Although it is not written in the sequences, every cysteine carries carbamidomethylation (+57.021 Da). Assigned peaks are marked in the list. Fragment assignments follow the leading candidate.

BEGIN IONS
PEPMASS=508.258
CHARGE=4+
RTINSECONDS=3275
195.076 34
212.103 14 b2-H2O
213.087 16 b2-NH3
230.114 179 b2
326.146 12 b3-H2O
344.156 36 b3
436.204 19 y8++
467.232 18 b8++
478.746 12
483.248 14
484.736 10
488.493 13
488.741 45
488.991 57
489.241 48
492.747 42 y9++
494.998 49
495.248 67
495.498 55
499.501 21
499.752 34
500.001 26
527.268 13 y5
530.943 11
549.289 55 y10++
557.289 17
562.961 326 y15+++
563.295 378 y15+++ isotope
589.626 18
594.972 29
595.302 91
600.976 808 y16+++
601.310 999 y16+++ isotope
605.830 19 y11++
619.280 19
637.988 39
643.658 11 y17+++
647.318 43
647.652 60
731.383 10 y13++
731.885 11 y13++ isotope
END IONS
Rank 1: TQNPQNHLLLSQEGHSAR
Reliability: 99%
Chemical formula: C84H136N30O29
Calculated monoisotopic mass: 2029.0089 Da
Share of listed intensity explained: 79%
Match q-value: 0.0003
Measured neutral mass: 2029.003 Da
Order not shown by the fragments: P4-Q5, N6-H7, S11-E13, G14-R18

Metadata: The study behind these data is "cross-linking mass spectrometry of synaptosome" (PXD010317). The sample is from Mus musculus. Experimental condition: run type: fraction series; strain: C57BL/6; material: hippocampus; extract: synaptosome fraction; treatment: DSSO cross-linking; fraction: SCX fraction 19. enzyme=trypsin. Note that the data were acquired on LTQ Orbitrap Elite with CID fragmentation.